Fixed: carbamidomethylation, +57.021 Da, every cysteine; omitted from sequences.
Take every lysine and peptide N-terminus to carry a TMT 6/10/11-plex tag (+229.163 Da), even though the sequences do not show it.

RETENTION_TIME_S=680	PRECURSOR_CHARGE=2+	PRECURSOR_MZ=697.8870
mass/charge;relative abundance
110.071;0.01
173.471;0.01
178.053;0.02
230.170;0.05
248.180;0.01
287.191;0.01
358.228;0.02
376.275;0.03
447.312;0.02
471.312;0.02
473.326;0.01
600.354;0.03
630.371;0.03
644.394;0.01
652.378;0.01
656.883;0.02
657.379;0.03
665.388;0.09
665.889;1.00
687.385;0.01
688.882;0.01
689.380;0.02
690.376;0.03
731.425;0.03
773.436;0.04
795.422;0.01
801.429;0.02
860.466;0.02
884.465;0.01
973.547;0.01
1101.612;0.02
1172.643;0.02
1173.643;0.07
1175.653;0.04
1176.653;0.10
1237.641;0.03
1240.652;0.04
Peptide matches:
  GALESNM(+15.99)AK [90%]
Share of listed intensity explained: 72%
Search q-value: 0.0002
Protein match: Putative inorganic phosphate transporter protein (CTHT_0007540, G0RYQ7)
Location: 131-139
Neutral mass: 1393.759 Da
Stretches of unproven order: none
Assigned peaks: 230.170: intact tag | 287.191: b1 | 358.228: b2 | 376.275: y1 | 447.312: y2 | 471.312: b3 | 600.354: b4 | 644.394: y4-CH4SO | 665.889: parent-CH4SO²⁺ | 687.385: b5 | 688.882: parent-H2O²⁺ | 689.380: parent-NH3²⁺ | 690.376: y4-H2O | 731.425: y5-CH4SO | 773.436: a6 | 795.422: y5 | 801.429: b6 | 860.466: y6-CH4SO | 884.465: b7-CH4SO | 973.547: y7-CH4SO

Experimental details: The specimen is from Thermochaetoides thermophila. Sample details: strain: CGMCC 3.17990; material: mycelium; medium: CCM medium; time: 3 days growth; temperature: 30, 50 and 55 °C mixed in one TMT set; fraction: 3. The digesting enzyme was trypsin. Spectra from Q Exactive Plus, fragmentation method HCD.